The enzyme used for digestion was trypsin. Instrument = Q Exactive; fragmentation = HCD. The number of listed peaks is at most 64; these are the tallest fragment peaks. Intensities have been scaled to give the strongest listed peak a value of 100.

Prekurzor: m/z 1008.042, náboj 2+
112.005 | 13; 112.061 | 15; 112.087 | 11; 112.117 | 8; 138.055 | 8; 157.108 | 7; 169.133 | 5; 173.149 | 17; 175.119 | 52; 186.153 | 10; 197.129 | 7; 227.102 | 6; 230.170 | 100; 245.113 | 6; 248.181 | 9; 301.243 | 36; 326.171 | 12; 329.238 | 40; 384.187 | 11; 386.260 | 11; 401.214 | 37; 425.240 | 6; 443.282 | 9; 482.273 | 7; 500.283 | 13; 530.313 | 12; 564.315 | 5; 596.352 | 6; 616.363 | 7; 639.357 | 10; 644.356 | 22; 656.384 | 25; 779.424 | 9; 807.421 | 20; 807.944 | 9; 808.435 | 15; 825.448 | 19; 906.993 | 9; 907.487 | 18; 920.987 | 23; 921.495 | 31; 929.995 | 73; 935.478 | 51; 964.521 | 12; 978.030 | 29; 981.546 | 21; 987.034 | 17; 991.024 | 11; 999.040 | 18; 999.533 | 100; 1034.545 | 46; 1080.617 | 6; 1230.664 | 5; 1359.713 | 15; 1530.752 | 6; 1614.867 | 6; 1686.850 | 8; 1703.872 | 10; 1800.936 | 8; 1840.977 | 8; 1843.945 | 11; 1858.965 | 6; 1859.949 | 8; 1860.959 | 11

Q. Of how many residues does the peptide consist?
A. 16 residues long.

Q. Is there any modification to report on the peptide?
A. Yes, it carries a TMT 6/10/11-plex tag on the N-terminus.

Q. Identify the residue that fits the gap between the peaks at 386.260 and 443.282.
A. The spacing comes out at 57.022. That corresponds to glycine (G), residue mass 57.021.

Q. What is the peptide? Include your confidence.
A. (tmt)-VGGSNYQVPVEVRPER, probability 99%

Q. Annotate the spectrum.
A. {"precursor-NH3 2+": 999.533, "intact tag": 230.170, "y1": 175.119, "b7": 935.478, "b8": 1034.545, "b1": 329.238, "y3": 401.214, "a1": 301.243, "b15 2+ 13C": 921.495, "y5": 656.384, "b15 2+": 920.987, "b5": 644.356, "y8": 981.546, "b6": 807.421, "precursor-H2O 2+": 999.040, "a7": 907.487, "b11": 1359.713, "y8-NH3": 964.521, "int PVE": 326.171, "b4": 530.313, "b2": 386.260, "y3-NH3": 384.187, "Imm-R-NH3": 112.087, "y5-NH3": 639.357, "a6": 779.424, "b3": 443.282, "b13 2+": 807.944, "y15": 1686.850, "b15": 1840.977, "int VP": 197.129, "a5": 616.363, "y8-H2O 2+": 482.273, "y1-H2O": 157.108, "int VPVE": 425.240, "y9": 1080.617, "b13": 1614.867, "int PE": 227.102, "b10": 1230.664, "int VP-CO": 169.133}

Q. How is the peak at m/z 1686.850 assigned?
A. What appears at m/z 1686.850 is y15, namely the last 15 residues (GGSNYQVPVEVRPER), charge 1+.